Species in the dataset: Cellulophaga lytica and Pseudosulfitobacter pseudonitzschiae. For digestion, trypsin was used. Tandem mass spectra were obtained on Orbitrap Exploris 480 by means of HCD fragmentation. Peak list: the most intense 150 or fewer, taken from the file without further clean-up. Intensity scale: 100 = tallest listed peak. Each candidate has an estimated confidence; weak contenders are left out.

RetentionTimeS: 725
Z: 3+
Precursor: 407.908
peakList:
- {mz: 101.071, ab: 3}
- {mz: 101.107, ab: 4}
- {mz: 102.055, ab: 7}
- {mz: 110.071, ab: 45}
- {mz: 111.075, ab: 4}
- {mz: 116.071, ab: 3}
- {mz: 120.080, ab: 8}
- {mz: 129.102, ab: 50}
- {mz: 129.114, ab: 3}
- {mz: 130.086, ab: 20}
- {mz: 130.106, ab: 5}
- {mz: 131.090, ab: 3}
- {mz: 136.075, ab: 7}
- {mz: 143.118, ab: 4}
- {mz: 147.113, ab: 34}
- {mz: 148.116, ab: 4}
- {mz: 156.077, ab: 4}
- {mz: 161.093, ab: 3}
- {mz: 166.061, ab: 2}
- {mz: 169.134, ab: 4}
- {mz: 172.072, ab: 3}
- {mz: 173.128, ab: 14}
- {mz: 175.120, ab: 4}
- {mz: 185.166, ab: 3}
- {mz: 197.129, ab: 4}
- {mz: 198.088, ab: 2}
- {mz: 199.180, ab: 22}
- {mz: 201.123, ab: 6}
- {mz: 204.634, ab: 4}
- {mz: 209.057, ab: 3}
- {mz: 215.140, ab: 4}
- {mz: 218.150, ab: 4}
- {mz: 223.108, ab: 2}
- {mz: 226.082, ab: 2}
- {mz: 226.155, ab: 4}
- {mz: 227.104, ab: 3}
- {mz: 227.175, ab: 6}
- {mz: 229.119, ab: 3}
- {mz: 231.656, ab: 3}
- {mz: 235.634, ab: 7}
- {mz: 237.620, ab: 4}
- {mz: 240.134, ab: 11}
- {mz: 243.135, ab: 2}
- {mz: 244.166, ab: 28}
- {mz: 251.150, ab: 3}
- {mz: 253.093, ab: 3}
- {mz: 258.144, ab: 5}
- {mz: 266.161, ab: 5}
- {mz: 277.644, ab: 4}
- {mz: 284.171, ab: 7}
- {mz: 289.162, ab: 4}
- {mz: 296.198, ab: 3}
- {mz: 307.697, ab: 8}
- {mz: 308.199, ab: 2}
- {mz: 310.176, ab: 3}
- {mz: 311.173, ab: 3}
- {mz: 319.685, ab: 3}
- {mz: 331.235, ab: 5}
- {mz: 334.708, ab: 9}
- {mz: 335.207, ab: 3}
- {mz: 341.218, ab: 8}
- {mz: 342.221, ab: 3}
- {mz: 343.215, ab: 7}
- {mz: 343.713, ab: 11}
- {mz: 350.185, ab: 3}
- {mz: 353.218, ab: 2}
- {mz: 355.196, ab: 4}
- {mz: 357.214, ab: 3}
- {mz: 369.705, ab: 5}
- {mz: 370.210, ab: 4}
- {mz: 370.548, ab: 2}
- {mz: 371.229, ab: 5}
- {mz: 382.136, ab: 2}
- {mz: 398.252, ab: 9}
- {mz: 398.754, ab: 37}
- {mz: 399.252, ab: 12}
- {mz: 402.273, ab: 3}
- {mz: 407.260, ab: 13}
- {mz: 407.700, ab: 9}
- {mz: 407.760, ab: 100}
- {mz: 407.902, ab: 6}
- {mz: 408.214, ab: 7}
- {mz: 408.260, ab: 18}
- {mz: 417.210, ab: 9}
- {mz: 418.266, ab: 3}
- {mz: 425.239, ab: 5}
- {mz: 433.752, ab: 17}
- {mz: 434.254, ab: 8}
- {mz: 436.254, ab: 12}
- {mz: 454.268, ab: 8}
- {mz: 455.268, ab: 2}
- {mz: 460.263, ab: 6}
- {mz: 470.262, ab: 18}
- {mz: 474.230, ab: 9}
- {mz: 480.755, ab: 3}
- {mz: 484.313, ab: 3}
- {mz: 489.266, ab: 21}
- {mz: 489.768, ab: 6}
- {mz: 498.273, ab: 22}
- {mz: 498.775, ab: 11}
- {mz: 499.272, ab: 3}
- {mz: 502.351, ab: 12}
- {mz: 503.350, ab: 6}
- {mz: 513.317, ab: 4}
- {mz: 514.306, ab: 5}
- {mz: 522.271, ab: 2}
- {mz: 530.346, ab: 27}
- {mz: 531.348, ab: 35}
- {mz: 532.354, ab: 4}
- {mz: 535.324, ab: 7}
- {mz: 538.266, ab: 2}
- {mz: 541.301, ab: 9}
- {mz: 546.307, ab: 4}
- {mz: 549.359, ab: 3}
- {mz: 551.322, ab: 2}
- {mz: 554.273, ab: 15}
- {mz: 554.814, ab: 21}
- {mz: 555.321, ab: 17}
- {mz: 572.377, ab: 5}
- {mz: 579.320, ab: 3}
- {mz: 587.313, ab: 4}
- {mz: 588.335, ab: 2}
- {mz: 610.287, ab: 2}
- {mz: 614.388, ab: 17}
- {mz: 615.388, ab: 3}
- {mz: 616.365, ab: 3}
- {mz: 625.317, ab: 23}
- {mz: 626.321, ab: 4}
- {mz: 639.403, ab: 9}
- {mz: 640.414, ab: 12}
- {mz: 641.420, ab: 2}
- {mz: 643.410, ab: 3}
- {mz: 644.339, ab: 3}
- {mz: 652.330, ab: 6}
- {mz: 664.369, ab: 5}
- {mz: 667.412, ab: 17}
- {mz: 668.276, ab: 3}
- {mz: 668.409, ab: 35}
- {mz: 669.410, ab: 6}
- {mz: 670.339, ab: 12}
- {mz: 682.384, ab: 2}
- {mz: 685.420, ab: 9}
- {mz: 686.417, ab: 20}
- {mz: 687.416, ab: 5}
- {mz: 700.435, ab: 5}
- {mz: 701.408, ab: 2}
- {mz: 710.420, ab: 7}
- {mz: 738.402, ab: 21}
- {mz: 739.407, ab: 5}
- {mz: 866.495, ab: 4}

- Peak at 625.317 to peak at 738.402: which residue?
  The residue matching the gap of 113.085 is leucine or isoleucine (L/I), residue mass 113.084.

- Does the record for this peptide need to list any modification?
  None.

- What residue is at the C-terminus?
  Arginine, i.e. R.

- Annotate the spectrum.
  - y(1), 175.120
- y(2), 289.162
- y(4)²⁺, 277.644
- y(5), 625.317
- y(6), 738.402
- y(6)²⁺, 369.705
- y(7), 866.495
- y(7)²⁺, 433.752
- y(8)²⁺, 498.273
- y(9)²⁺, 554.814
- y(9)³⁺, 370.210
- b(2), 227.175
- b(4), 484.313
- y(7)-NH3²⁺, 425.239
- y(8)-H2O²⁺, 489.266
- y(9)-NH3²⁺, 546.307
- a(2), 199.180
- internal LEK-H2O, 353.218
- internal LEK, 371.229
- imm. Q, 101.071
- imm. K, 101.107
- imm. E, 102.055
- imm. H, 110.071
- imm. R, 129.114
- imm. H M+1, 111.075
- y(9)³⁺ M+1, 370.548
- y(7)²⁺ M+1, 434.254
- y(8)-H2O²⁺ M+1, 489.768
- y(8)²⁺ M+1, 498.775
- y(8)²⁺ M+2, 499.272
- y(9)²⁺ M+1, 555.321
- y(5) M+1, 626.321
- y(6) M+1, 739.407

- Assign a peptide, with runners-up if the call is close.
  LLEKLAHQNR
Probability correct: 99%
Further peaks fit a co-eluting peptide: EKPVVEAPEPK, 3+, precursor 408.23. Ions: y(1) 147.113, y(2) 244.166, b(2) 258.144, b(3) 355.196, b(4) 454.268, y(4) 470.262, y(5) 541.301, y(6) 670.339